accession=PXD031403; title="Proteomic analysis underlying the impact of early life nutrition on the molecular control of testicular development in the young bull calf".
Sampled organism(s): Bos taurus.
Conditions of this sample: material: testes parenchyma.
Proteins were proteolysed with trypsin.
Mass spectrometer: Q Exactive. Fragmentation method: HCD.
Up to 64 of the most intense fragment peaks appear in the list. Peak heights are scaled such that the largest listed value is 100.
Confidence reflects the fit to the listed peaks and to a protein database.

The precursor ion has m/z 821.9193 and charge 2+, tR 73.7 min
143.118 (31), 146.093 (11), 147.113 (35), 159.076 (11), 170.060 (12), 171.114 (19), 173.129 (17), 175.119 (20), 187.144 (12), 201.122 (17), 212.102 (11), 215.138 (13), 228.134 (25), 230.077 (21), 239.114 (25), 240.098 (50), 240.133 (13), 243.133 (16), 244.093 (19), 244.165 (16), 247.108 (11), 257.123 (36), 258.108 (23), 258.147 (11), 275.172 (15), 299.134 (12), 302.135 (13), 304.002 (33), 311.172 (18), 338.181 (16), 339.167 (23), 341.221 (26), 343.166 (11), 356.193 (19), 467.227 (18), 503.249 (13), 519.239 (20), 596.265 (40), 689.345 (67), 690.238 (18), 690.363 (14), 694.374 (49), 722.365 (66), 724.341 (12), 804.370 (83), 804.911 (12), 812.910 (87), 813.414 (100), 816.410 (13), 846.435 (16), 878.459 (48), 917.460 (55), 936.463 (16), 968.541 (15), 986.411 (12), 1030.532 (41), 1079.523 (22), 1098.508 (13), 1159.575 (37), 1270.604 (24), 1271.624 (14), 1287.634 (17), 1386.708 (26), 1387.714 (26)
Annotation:
- y1 +K, 147.113
- y2 +Q, 275.172
- y4 +DE, 519.239
- y6 +GL, 689.345
- y7 +D, 804.370
- y8 +L, 917.460
- y9 +L, 1030.532
- y10 +E, 1159.575
- y11 +Q, 1287.634
- y12 +V, 1386.708
- b2 +QQ, 257.123
- b3 +V, 356.193
- y2-NH3, 258.147
- y11-NH3, 1270.604
- b2-H2O, 239.114
- b2-NH3, 240.098
- b3-H2O, 338.181
- b3-NH3, 339.167
- b4-NH3, 467.227
- b5-NH3, 596.265
- b8-H2O, 936.463
- precursor-H2O²⁺, 812.910
- precursor-NH3²⁺, 813.414
- int. GL-CO, 143.118
- int. GL, 171.114
- int. EL-CO, 215.138
- int. QV, 228.134
- int. EL, 243.133
- int. QE, 258.108
- y12 M+1, 1387.714
Sequences that fit: {"QQVQELLDGLDEQK": "high"}
PTMs: none
Calculated monoisotopic mass: 1641.8210 Da
Share of listed intensity explained: 61%
Bonds covered: 10 of 13
Measured neutral mass: 1641.824 Da